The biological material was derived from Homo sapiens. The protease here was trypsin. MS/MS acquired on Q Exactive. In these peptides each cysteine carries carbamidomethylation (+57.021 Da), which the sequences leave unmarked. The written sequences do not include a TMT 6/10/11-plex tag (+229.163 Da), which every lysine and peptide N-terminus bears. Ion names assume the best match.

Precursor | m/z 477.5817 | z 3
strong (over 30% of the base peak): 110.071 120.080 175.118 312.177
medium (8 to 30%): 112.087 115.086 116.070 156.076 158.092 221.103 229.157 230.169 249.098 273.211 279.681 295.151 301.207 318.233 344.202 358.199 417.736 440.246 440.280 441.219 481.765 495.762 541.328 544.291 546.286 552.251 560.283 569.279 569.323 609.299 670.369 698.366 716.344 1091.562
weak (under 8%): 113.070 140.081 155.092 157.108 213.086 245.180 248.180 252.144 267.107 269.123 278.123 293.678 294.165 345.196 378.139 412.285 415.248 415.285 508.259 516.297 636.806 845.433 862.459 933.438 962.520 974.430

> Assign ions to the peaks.
y1 +R at 175.12; y2 +H at 312.18; y3 +E at 441.22; y4 +Q at 569.28; y5 +F at 716.34; y7 +EE at 974.43; b1 +A at 301.21; b2++ +R at 229.16; b3++ +E at 293.68; b4++ +E at 358.20; b5 +F at 862.46; b6++ +Q at 495.76; b7++ +E at 560.28; y1-H2O at 157.11; y1-NH3 at 158.09; y2-H2O at 294.17; y2-NH3 at 295.15; y4-NH3 at 552.25; b2-NH3 at 440.28; b3-NH3 at 569.32; b4-NH3 at 698.37; b5-NH3 at 845.43; a1 at 273.21; int EH-H2O at 249.10; int EH at 267.11; imm. H at 110.07; imm. R-NH3 at 112.09; imm. F at 120.08; intact tag at 230.17

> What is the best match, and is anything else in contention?
AREEFQEHR - near certain, 99%

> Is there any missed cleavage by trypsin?
Number missed: 1, directly after R2.

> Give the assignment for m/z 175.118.
Ion: y1. m/z: 175.118. Corresponds to the last residue (R), charge 1+.

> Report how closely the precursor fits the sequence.
Since the calculated m/z is 477.5828, the error works out to -2.3 ppm.